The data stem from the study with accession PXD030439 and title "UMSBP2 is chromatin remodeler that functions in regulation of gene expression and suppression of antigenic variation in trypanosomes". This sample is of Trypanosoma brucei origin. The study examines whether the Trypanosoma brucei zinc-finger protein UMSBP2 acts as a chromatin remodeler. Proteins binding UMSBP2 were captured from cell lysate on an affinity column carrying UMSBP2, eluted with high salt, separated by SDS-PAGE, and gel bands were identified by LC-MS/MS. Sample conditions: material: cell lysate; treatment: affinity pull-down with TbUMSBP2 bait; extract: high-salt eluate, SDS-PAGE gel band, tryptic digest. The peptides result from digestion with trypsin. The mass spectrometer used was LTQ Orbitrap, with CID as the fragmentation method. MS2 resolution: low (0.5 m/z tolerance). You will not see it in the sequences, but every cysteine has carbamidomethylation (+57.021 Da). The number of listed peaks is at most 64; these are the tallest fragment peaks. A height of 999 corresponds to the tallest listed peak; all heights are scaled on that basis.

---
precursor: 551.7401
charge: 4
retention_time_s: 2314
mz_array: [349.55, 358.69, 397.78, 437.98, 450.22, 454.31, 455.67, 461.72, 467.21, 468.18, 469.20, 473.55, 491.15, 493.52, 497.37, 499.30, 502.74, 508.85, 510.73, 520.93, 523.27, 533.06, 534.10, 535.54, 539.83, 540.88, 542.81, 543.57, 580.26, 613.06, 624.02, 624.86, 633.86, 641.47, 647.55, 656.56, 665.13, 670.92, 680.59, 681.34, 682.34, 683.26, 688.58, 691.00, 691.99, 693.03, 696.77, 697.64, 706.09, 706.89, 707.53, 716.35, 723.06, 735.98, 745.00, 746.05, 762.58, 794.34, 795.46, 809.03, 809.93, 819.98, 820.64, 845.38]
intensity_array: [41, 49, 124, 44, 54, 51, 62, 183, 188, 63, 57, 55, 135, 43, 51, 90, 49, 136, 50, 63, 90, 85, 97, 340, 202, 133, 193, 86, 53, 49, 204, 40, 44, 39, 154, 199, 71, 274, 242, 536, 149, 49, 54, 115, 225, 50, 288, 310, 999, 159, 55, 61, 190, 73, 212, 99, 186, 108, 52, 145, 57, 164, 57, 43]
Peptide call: GHYTEGAELIDSVLDVCCK with a calcium ion in place of two protons (+37.947 Da); the site is not settled [90%]
Species: Trypanosoma brucei
Peak annotations: 467.21 y3+, 681.34 y5+, 794.34 y6+, 397.78 y6++, 624.02 y10++, 680.59 y11++, 745.00 y12++, 809.03 y14++, 716.35 b7+, 845.38 b8+, 656.56 b12++, 706.09 b13++, 762.58 b14++, 819.98 b15++, 468.18 y3+ isotope, 682.34 y5+ isotope, 795.46 y6+ isotope